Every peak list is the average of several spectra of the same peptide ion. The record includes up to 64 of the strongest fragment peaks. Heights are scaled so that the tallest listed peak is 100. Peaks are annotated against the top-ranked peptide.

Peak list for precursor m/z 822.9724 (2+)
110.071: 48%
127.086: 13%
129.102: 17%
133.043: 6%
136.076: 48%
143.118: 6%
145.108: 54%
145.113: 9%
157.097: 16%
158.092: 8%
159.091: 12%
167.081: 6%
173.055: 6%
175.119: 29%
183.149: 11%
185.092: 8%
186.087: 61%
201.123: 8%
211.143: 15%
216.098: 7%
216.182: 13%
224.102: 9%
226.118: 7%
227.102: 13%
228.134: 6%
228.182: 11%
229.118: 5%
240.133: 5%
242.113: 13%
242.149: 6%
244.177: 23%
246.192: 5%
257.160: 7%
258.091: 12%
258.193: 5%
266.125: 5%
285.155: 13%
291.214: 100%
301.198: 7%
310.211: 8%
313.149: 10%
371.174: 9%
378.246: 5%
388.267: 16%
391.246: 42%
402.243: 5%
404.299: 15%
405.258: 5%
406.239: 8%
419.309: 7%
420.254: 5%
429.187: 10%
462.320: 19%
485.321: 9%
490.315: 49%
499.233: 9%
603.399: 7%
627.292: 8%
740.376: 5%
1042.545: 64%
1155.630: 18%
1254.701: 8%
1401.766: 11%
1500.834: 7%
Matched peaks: 175.119: y1 +R | 1042.545: y8 | 1155.630: y9 +L | 1254.701: y10 +V | 1401.766: y11 +F | 244.177: b1 +(itraq4)-V | 391.246: b2 +F | 490.315: b3 +V | 603.399: b4 +L | 158.092: y1-NH3 | 216.182: a1 | 462.320: a3 | 310.211: internal VLP | 371.174: internal LPC(cam) | 499.233: internal PC(cam)IQ | 627.292: internal PC(cam)IQQ | 740.376: internal PC(cam)IQQI | 133.043: C(cam) immonium | 145.108: whole tag
ID: (itraq4)-VFVLPC(cam)IQQIQR
Posterior probability: 0.90
Explained intensity: 39%
Backbone bonds with an ion: 5 of 11

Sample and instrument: Taxonomy: Plasmodium falciparum. The technique used to fragment the peptides was HCD.